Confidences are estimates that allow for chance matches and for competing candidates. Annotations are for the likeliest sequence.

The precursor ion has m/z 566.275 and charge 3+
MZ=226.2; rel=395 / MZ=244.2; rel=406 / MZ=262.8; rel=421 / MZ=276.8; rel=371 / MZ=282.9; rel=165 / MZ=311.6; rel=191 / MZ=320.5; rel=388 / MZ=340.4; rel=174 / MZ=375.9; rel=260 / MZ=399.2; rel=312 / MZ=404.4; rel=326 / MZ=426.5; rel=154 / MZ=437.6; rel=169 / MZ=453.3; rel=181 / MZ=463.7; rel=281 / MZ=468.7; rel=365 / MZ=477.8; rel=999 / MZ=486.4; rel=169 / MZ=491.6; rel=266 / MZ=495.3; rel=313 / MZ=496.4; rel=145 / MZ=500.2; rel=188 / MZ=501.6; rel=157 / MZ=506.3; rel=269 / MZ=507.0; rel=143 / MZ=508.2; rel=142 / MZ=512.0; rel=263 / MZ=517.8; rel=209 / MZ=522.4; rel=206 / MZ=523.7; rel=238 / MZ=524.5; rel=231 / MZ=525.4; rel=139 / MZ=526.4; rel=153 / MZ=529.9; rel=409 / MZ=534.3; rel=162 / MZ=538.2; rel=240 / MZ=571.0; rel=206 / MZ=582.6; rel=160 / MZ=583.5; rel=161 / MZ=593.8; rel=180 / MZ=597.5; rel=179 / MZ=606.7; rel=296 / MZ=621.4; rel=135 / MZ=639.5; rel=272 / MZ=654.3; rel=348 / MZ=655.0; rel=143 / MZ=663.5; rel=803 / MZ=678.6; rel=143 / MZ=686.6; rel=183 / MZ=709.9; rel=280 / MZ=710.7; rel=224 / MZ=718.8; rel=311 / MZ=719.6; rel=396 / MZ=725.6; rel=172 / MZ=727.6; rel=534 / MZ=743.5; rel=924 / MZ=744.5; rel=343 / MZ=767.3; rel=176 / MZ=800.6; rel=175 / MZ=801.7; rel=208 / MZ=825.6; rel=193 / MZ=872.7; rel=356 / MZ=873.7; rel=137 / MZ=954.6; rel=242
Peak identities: 226.2 y2-H2O, 244.2 y2, 276.8 b5(2+), 320.5 b6(2+), 477.8 b8(2+), 486.4 y4, 506.3 b9(2+), 529.9 y9(2+), 534.3 b5-H2O, 571.0 b10(2+), 606.7 b11(2+), 621.4 b6-H2O, 639.5 b6, 663.5 b12(2+), 686.6 y6, 727.6 b13(2+), 743.5 y7, 744.5 y7 M+1, 825.6 b7, 872.7 y8, 873.7 y8 M+1, 954.6 b8
Putative peptide: RGGSH(+57.02)SWEGEANKPK
Confidence: 40%
Other candidates: (+57.02)-RGGSHSWEGEANKPK (30%)
Precursor neutral mass: 1695.803 Da

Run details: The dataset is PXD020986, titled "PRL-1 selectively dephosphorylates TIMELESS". The sample was taken from Drosophila melanogaster. Recorded for this sample: strain: S2; material: cells, immunoprecipitated gel band. enzyme=trypsin. Instrument: LTQ Orbitrap Elite, CID. Fragment masses are of low resolution, good to about 0.5 m/z.